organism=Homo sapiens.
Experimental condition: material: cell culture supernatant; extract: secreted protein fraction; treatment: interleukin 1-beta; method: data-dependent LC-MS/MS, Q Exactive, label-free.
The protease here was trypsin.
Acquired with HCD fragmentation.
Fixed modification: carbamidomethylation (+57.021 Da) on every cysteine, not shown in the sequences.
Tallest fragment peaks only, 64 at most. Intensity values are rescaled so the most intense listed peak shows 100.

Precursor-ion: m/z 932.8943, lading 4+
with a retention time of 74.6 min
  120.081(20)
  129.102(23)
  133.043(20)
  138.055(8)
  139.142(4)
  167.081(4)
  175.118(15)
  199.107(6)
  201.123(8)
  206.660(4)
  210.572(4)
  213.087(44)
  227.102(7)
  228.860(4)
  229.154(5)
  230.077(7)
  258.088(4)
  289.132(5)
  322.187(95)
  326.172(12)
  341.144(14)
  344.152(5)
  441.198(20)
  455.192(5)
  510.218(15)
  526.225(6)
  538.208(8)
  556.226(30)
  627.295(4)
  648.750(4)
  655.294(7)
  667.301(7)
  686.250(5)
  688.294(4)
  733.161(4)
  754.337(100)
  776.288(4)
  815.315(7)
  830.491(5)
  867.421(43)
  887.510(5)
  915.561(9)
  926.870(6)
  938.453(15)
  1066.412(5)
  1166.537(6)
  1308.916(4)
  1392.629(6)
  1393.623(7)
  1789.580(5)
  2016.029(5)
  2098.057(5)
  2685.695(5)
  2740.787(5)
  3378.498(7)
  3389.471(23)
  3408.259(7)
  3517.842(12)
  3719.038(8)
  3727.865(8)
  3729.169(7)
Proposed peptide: GDICKDDFDNDNIPDIDDVCPENNAISETDFR (strong)
Modified residues: only the fixed ones; Monoisotopic mass: 3727.5526 Da; Precursor mass error: -1.2 ppm; Share of listed intensity explained: 68%; Backbone bonds with an ion: 9 of 31; Protein: Thrombospondin-2 (THBS2, P35442); Species: Homo sapiens; Neutral mass: 3727.548 Da
Ion assignments:
120.08  imm F
133.04  imm C(cam)
175.12  y1
199.11  internal-PE-CO
201.12  internal-IS
213.09  internal-PD
227.10  internal-PE
230.08  internal-DN
258.09  internal-CP
289.13  internal-CK
322.19  y2
326.17  internal-IPD
341.14  internal-PEN
441.20  internal-PDID
526.23  internal-PENNA
556.23  internal-PDIDD
655.29  internal-PDIDDV
667.30  y5
754.34  y6
867.42  y7
938.45  y8
1066.41  b9
1166.54  y10
1392.63  y12
1393.62  y12+i